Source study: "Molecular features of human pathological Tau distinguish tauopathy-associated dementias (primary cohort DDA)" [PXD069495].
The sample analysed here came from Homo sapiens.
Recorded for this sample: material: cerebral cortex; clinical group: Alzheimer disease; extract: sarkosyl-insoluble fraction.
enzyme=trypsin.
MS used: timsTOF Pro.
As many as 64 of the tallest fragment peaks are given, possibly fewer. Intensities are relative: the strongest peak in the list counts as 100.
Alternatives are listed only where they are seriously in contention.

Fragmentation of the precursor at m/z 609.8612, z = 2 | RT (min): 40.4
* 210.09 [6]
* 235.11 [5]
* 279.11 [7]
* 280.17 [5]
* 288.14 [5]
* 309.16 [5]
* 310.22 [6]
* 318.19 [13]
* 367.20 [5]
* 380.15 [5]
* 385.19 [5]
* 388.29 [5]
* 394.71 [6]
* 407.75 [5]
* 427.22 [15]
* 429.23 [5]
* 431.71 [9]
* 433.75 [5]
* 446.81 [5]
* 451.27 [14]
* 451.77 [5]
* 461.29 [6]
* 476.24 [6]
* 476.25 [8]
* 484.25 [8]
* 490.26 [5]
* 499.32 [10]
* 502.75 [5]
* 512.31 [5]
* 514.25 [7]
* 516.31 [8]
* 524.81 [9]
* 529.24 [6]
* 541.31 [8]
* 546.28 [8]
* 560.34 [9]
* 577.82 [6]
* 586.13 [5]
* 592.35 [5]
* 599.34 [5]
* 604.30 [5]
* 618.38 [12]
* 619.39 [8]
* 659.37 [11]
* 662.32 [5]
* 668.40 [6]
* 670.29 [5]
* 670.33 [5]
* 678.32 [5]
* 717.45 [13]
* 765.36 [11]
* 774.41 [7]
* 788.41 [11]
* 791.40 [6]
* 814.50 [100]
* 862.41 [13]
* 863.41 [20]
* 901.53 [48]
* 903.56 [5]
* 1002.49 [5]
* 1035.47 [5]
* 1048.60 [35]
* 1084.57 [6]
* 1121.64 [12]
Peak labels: 235.11 -> internal FS; 318.19 -> b3; 388.29 -> y3; 407.75 -> y7^2+; 427.22 -> internal PVTE; 451.27 -> y8^2+; 484.25 -> b5-H2O; 499.32 -> y4-H2O; 524.81 -> y9^2+; 560.34 -> y10^2+; 618.38 -> y5; 668.40 -> internal PVTELK; 717.45 -> y6; 814.50 -> y7; 901.53 -> y8; 1048.60 -> y9
Sequence: VAFSPVTELKK [confident]
Cleavages seen: 7 of 10
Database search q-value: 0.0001
From protein: ATP-dependent 6-phosphofructokinase, liver type (PFKL, P17858)
Observed mass: 1217.708 Da
Peptide ends: one end was not made by the enzyme
Residues the ladder does not order: T7-E8, L9-K11